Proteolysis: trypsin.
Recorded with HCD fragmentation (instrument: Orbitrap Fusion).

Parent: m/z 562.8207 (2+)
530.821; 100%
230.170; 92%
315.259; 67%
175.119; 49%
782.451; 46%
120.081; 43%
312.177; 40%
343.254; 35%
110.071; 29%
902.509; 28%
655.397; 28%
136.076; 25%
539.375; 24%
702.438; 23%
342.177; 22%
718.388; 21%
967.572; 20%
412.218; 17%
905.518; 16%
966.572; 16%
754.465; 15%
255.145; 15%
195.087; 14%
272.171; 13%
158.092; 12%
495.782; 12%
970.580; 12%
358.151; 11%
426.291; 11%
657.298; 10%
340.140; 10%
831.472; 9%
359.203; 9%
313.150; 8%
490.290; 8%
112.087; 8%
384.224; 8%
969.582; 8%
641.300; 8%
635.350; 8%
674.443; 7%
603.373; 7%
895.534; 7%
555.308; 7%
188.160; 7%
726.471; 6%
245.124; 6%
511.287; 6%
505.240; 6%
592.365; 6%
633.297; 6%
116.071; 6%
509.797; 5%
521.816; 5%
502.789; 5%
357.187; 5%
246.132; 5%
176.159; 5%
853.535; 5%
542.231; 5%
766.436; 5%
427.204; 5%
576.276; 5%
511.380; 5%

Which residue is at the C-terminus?
R, arginine.

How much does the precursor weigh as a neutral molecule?
Taking the proton mass 1.00728 off the m/z and then multiplying by 2 gives 1123.627 Da.

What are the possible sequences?
1. (+229.16)-IM(+15.99)LYPSR	secure, 98%

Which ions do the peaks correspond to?
m/z 530.821: prec-CH4SO(2+)
m/z 230.170: tag ion
m/z 315.259: a1
m/z 175.119: y1
m/z 343.254: b1
m/z 136.076: Imm-Y
m/z 539.375: b3-CH4SO
m/z 702.438: b4-CH4SO
m/z 342.177: y3-NH3
m/z 718.388: y6-CH4SO
m/z 158.092: y1-NH3
m/z 426.291: b2-CH4SO
m/z 359.203: y3
m/z 490.290: b2
m/z 112.087: Imm-R-NH3
m/z 635.350: y5
m/z 603.373: b3
m/z 245.124: y2-NH3
m/z 505.240: y4-NH3
m/z 766.436: b4

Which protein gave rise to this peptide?
Large ribosomal subunit protein eL33 (RpL35A, Q9VNB9), residues 150 to 156.

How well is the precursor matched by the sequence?
Against the calculated m/z of 562.8204, the error is +0.5 ppm.

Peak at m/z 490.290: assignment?
m/z 490.290 is due to b2, that is, the first 2 residues (IM), charge 1+.

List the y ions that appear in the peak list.
y1, y3 and y5.